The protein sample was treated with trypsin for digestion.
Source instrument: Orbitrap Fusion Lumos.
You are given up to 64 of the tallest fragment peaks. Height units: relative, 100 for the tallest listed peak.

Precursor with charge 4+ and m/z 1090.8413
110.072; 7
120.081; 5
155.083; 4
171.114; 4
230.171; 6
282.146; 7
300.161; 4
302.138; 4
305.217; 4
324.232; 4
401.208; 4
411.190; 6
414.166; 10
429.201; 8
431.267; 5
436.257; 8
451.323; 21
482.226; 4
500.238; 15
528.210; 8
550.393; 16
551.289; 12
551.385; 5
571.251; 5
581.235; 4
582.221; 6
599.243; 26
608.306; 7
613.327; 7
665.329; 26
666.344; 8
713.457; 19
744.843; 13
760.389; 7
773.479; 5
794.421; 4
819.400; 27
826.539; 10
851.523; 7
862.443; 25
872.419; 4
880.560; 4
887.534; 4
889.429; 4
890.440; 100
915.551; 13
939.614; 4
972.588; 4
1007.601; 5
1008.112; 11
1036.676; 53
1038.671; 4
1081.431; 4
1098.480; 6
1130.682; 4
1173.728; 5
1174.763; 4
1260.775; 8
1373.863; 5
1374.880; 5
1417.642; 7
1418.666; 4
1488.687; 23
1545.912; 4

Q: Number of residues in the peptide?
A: 39 residues long.

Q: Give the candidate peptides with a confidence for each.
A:
#1 [TMTpro]-MDGGPGAPGSGDNAPTTEALFVALGAGVTALSHPLLYVK[TMTpro] (secure)

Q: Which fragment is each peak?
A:
110.072 immonium H
120.081 immonium F
155.083 internal-GP
171.114 internal-VA
302.138 internal-TEA
305.217 tag ion
324.232 internal-PLL
414.166 internal-PGSGD
429.201 internal-PTTE
431.267 internal-ALFV
436.257 b1
451.323 y1
500.238 internal-PTTEA
528.210 internal-PGSGDN
550.393 y2
551.289 b2
608.306 b3
613.327 internal-PTTEAL
665.329 b4
713.457 y3
773.479 y11++
819.400 b6
826.539 y4
851.523 y13++
862.443 a7
872.419 b7-H2O
890.440 b7
915.551 y15++
939.614 y5
1007.601 y17++
1008.112 y17++ isotope
1036.676 y6
1130.682 y19++
1173.728 y7
1260.775 y8
1373.863 y9
1417.642 b13
1488.687 b14

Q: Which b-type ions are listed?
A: b1, b2, b3, b4, b6, b7, b13 and b14.